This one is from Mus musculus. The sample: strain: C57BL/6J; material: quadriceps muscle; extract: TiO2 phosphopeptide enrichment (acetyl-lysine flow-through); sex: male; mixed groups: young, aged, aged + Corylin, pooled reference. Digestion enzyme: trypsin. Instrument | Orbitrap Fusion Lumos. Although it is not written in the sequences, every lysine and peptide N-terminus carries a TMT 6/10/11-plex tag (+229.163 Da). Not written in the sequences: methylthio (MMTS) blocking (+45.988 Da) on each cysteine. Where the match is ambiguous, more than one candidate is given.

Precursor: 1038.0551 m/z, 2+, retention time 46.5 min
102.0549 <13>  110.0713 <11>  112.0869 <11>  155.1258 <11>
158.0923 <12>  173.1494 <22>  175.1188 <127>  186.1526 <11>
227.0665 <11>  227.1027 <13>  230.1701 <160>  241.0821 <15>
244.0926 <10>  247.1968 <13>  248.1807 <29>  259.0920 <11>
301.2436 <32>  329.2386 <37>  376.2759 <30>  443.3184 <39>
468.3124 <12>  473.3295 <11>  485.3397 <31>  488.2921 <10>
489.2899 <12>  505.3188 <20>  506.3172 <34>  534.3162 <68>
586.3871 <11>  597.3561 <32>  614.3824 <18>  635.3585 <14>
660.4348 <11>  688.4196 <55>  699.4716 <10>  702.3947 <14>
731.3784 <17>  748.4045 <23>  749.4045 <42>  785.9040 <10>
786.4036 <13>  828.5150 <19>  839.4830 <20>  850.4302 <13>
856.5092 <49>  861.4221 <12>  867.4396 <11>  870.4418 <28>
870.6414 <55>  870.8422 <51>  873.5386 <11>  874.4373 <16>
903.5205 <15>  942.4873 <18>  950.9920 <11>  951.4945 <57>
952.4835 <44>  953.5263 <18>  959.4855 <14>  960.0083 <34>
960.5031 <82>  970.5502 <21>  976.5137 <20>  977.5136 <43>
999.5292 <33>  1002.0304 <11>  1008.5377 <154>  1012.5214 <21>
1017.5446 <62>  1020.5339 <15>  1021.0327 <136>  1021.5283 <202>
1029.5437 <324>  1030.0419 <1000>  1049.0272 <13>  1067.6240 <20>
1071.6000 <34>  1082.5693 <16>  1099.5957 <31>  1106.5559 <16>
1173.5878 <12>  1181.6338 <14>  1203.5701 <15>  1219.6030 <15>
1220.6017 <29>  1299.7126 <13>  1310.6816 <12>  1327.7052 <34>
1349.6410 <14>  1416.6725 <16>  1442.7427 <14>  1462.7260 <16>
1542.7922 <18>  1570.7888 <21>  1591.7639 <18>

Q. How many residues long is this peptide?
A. 13 amino acid residues.

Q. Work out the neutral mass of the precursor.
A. That works out to 2074.096 Da: (m/z − 1.00728) × 2.

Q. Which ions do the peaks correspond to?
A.
m/z 376.2759: y(1) +K
m/z 505.3188: y(2) +Q[+0.9840]
m/z 748.4045: y(4) +NE
m/z 976.5137: y(6) +VE
m/z 1219.6030: y(8) +NE
m/z 329.2386: b(1) +V
m/z 485.3397: b(2) +R
m/z 614.3824: b(3) +E
m/z 856.5092: b(5) +LE
m/z 970.5502: b(6) +N
m/z 1099.5957: b(7) +E
m/z 1327.7052: b(9) +VE
m/z 1570.7888: b(11) +NE
m/z 785.9040: b(11)(2+)
m/z 488.2921: y(2)-NH3
m/z 959.4855: y(6)-NH3
m/z 468.3124: b(2)-NH3
m/z 597.3561: b(3)-NH3
m/z 839.4830: b(5)-NH3
m/z 953.5263: b(6)-NH3
m/z 1082.5693: b(7)-NH3
m/z 1181.6338: b(8)-NH3
m/z 1310.6816: b(9)-NH3
m/z 301.2436: a(1)
m/z 586.3871: a(3)
m/z 828.5150: a(5)
m/z 1071.6000: a(7)
m/z 1299.7126: a(9)
m/z 1542.7922: a(11)
m/z 1029.5437: precursor-NH3(2+)
m/z 102.0549: imm. E
m/z 112.0869: imm. R-NH3
m/z 230.1701: tag ion
m/z 786.4036: b(11)(2+) isotope

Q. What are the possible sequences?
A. VRELENEVENEQ[+0.9840]K - very high, 99%

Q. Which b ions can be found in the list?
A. b1, b2, b3, b5, b6, b7, b9 and b11.

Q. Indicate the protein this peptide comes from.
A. Myosin-4 (Myh4, Q5SX39), residues 1823 to 1835.

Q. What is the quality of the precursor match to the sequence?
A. Against the calculated m/z of 1038.0547, the error is +0.4 ppm.

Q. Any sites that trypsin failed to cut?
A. Missed cleavages: 1; C-terminal to R2.